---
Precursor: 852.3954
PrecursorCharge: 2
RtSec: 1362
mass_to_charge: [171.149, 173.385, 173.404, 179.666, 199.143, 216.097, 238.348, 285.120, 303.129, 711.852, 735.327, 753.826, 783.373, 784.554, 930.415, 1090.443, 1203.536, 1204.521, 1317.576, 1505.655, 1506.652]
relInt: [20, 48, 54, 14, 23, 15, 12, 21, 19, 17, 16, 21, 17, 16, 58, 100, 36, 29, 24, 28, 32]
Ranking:
1. VVSTNIC[+57.0215]GSDQ[+0.9840]HMVR, likely, 80%
Ions assigned:
171.149 a2
199.143 b2
285.120 STN-H2O internal
303.129 STN internal
930.415 y8
1090.443 y9
1203.536 y10
1317.576 y11
1505.655 y13
1506.652 y13 iso1

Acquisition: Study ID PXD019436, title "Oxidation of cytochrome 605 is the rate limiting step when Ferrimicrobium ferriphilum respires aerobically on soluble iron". The sample was sourced from Ferrimicrobium acidiphilum DSM 19497. Experimental condition: run type: fraction series; strain: DSM 19497; material: cells; fraction: basic reverse phase fraction 07. Enzymatic digestion was performed using trypsin. The mass spectrometer used was Orbitrap Fusion, with HCD as the fragmentation method.